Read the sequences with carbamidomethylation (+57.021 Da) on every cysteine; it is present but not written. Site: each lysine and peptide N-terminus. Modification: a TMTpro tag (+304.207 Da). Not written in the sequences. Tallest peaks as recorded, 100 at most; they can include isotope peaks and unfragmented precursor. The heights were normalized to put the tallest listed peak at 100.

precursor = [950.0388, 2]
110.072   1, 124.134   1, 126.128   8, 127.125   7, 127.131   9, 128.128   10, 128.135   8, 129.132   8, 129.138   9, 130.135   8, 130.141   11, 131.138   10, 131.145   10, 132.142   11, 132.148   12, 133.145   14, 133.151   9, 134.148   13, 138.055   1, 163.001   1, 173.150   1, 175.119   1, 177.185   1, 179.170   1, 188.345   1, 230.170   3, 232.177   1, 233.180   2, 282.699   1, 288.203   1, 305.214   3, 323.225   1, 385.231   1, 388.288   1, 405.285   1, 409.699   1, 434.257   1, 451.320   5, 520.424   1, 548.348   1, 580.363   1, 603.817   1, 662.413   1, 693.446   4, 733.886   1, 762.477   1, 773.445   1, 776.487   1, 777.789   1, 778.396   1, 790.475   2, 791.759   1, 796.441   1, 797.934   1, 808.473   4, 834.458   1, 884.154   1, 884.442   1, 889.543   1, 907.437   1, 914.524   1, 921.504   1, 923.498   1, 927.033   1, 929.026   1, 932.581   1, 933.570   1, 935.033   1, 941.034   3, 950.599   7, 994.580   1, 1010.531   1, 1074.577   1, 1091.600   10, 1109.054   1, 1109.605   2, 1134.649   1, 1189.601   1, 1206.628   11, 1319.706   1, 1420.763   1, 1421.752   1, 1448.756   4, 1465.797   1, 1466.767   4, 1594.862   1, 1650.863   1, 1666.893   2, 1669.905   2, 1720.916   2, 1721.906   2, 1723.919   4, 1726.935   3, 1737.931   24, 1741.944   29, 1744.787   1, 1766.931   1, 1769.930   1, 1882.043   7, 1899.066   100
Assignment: SRLEVSDDLEK, probability 99%
Mods: only the fixed ones; Molecular formula: C69[13C]14H141N17[15N]4O28; Monoisotopic mass: 1898.0606 Da; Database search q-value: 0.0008; Protein's organism: Python bivittatus; Measured neutral mass: 1898.063 Da
Annotation: [(1899.066, "precursor"), (133.145, "reporter"), (134.148, "reporter"), (132.148, "reporter"), (132.142, "reporter"), (1206.628, "b8"), (130.141, "reporter"), (131.138, "reporter"), (128.128, "reporter"), (131.145, "reporter"), (1091.600, "b7"), (133.151, "reporter"), (129.138, "reporter"), (127.131, "reporter"), (129.132, "reporter"), (130.135, "reporter"), (128.135, "reporter"), (126.128, "reporter"), (127.125, "reporter"), (451.320, "y1"), (693.446, "y3"), (1448.756, "b10"), (808.473, "y4"), (305.214, "whole tag"), (941.034, "precursor-H2O^2"), (790.475, "b4"), (1109.605, "y7"), (580.363, "y2"), (1189.601, "b8-NH3"), (1420.763, "a10"), (548.348, "b2"), (603.817, "b8^2"), (889.543, "b5"), (1319.706, "b9"), (1074.577, "b7-NH3"), (773.445, "b4-NH3"), (762.477, "a4"), (923.498, "y5"), (1010.531, "y6")]

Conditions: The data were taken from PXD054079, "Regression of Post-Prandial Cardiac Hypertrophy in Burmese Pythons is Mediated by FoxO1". Sample origin: Python bivittatus. Conditions of this sample: material: heart ventricle tissue; mixed: pooled feeding timepoints (TMT multiplex). The enzyme used for digestion was trypsin. Data were collected on Q Exactive HF-X. Note that fragments of known charge are reported as if singly charged.